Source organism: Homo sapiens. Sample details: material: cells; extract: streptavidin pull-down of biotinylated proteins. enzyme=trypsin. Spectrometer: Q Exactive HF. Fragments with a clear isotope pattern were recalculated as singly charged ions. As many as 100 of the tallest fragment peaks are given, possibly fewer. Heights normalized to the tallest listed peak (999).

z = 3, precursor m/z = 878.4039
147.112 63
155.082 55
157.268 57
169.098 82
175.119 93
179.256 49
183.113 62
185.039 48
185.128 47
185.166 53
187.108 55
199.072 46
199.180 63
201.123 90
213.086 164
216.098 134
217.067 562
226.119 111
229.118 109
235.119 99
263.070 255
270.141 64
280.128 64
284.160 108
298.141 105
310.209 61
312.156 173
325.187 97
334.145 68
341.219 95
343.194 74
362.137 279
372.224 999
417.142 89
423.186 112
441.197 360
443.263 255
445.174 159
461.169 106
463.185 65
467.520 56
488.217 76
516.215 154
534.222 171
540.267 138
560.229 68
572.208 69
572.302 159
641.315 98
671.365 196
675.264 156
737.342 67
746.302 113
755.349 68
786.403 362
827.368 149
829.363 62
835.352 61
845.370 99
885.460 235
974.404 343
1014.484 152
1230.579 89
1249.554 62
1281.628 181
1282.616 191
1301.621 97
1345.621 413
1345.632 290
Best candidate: M[Oxidation]DVTAPDVEVSQPSM[Oxidation]EVDVEAPGAK (99%)
Chemical formula: C109H177N27O44S2 | Error: +0.6 ppm | Observed mass: 2632.190 Da
Interpreted peaks: y(1) at 147.112, y(4) at 372.224, y(5) at 443.263, y(6) at 572.302, y(7) at 671.365, y(8) at 786.403, y(9) at 885.460, y(13) at 1345.632, y(14) 2+ at 737.342, b(2) at 263.070, b(3) at 362.137, b(4) at 463.185, b(5) at 534.222, b(7) at 746.302, b(8) at 845.370, b(9) at 974.404, y(2)-NH3 at 201.123, y(12)-H2O at 1230.579, y(13)-CH4SO at 1281.628, b(2)-CH4SO at 199.072, b(3)-CH4SO at 298.141, b(4)-H2O at 445.174, b(5)-H2O at 516.215, b(8)-H2O at 827.368, a(3) at 334.145, int(PG) at 155.082, int(AP) at 169.098, int(VS) at 187.108, int(PD) at 213.086, int(SQ) at 216.098, int(QP) at 226.119, int(VE) at 229.118, int(PDV) at 312.156, int(PDVE) at 441.197, int(PSM[Oxidation]E) at 461.169, int(PDVEV) at 540.267, int(PSM[Oxidation]EVD) at 675.264